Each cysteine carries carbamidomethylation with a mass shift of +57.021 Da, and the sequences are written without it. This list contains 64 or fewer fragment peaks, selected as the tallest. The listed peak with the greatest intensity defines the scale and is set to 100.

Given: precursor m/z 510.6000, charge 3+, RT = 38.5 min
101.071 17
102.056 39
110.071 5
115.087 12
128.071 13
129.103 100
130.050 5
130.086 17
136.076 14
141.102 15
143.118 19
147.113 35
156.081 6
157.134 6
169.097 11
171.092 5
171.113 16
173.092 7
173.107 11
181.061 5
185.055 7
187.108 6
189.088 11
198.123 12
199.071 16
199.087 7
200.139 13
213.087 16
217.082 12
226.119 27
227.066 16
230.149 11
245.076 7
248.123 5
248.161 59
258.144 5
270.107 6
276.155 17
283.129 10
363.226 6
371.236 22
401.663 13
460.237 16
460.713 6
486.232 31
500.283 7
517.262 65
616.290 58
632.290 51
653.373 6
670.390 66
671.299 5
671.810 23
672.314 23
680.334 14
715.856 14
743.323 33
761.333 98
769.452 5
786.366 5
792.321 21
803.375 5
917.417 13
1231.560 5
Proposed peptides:
  VAKVSQGVEDGPDTK 99%
Molecular formula: C64H108N18O25
Error: +3.2 ppm
Bonds covered: 11 of 14
Source protein: SUMO-activating enzyme subunit 1 (SAE1, Q9UBE0)
Measured neutral mass: 1528.778 Da
Fragment assignments: 129.10 -> y1-H2O, 761.33 -> y7, 670.39 -> b7, 517.26 -> y5, 248.16 -> y2, 616.29 -> y12++, 632.29 -> y6, 102.06 -> E immonium, 147.11 -> y1, 743.32 -> y7-H2O, 143.12 -> a2, 130.09 -> y1-NH3, 101.07 -> Q immonium, 199.07 -> internal-DT-H2O, 213.09 -> internal-PD, 227.07 -> internal-ED-H2O, 460.24 -> y4, 171.11 -> b2, 141.10 -> b3-H2O++, 680.33 -> y13++, 715.86 -> y14++, 917.42 -> y9, 200.14 -> internal-AK, 217.08 -> internal-DT, 189.09 -> internal-DT-CO, 169.10 -> internal-VS-H2O, 230.15 -> y2-H2O, 245.08 -> internal-ED, 173.09 -> y3-H2O++, 270.11 -> internal-DGP, 187.11 -> internal-VS, 653.37 -> b7-NH3, 769.45 -> b8, 1231.56 -> y12

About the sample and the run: The sample was taken from Homo sapiens. Conditions of this sample: material: colorectal tissue, microdissected cells (FFPE); clinical group: cancer. The peptides come from proteins digested with trypsin. Fragmentation used: HCD.